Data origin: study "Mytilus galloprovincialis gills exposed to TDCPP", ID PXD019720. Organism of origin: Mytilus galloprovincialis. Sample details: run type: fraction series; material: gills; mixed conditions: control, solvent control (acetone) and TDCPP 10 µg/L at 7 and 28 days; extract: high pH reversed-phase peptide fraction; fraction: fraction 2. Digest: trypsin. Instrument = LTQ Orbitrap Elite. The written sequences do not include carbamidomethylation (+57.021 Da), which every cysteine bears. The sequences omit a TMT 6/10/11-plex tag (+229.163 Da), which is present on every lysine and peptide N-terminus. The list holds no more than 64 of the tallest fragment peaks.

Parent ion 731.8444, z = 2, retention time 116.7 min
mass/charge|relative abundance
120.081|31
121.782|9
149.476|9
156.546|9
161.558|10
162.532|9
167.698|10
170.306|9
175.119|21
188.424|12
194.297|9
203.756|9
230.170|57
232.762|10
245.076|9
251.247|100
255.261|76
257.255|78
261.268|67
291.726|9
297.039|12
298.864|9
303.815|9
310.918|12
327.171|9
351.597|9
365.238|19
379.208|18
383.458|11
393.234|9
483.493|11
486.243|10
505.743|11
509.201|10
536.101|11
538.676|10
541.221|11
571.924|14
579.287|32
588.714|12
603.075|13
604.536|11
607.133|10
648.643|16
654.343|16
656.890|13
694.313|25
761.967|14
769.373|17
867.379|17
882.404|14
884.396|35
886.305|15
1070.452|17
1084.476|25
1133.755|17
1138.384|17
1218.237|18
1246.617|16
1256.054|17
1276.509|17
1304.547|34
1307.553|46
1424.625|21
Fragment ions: 175.119 [y1], 379.208 [y3], 579.287 [y5], 694.313 [y6], 1070.452 [y9], 393.234 [b1], 654.343 [b3], 769.373 [b4], 884.396 [b5], 1084.476 [b7], 867.379 [b5-17], 365.238 [a1], 120.081 [F immonium], 230.170 [intact tag]
Top candidate: YFNDDAEFGR
Posterior probability: 0.99
Mods: only the fixed ones | Elemental formula: C63[13C]4H92N15[15N]O21 | Calculated mass: 1461.6727 Da | Backbone bonds with an ion: 6 of 9 | Source protein: Arachidonate 5-lipoxygenase (MGAL_10B010677, A0A8B6DXU4) | Protein's organism: Mytilus galloprovincialis | Order not shown by the fragments: F2-N3, A6-E7, F8-G9